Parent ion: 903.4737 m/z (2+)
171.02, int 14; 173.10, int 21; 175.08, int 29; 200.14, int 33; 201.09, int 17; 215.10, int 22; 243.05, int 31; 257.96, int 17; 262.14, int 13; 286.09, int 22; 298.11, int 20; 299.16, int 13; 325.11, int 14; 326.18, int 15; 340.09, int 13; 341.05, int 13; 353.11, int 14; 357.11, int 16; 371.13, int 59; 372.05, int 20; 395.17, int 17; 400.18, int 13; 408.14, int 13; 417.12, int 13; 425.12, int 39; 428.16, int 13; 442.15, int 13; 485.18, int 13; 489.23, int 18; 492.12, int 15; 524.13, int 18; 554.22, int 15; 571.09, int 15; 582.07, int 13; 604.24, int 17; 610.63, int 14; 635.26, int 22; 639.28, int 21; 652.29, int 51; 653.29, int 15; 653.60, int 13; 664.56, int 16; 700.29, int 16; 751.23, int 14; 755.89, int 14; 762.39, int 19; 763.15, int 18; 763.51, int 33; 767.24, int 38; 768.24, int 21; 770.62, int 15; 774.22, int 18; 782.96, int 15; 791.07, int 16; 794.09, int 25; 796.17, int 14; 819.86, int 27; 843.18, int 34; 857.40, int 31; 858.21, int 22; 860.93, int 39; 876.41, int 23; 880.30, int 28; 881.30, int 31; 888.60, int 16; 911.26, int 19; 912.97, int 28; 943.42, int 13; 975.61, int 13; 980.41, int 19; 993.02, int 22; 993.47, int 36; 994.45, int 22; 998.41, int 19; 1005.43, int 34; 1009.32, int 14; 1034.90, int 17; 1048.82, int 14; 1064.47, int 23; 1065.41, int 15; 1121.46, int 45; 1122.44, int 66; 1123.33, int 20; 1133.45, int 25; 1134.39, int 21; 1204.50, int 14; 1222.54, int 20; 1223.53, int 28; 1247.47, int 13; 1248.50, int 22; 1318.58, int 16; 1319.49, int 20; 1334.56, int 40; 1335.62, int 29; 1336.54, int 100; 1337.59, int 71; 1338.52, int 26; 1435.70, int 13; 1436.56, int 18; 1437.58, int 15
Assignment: LEQVNTGALIDQVYSR [secure]
Modified residues: none
Formula: C78H128N22O27
Calculated monoisotopic mass: 1804.9319 Da
Error: +0.5 ppm
Matched intensity: 36%
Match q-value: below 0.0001
From protein: MotA/TolQ/ExbB proton channel domain-containing protein (Tery_2737, Q111A3)
Residues: 79-94
Protein's organism: Trichodesmium erythraeum
Neutral mass: 1804.933 Da
Order taken from the database: L1-E2
Fragment ions:
175.08 → y1
215.10 → a2
243.05 → b2
262.14 → y2
353.11 → b3-H2O
371.13 → b3
372.05 → b3 isotope
408.14 → y3-NH3
425.12 → y3
442.15 → a4
524.13 → y4
635.26 → y5-NH3
652.29 → y5
653.29 → y5 isotope
767.24 → y6
768.24 → y6 isotope
880.30 → y7
993.47 → y8
994.45 → y8 isotope
1064.47 → y9
1065.41 → y9 isotope
1121.46 → y10
1222.54 → y11
1318.58 → y12-H2O
1336.54 → y12
1337.59 → y12 isotope
1435.70 → y13

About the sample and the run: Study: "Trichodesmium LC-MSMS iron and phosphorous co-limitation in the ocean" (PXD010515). The sample was obtained from Trichodesmium erythraeum IMS101. Conditions of this sample: strain: IMS101. Digested with trypsin. Tandem mass spectra were obtained on Orbitrap Fusion. Low-resolution MS/MS; allow 0.5 m/z on fragment masses.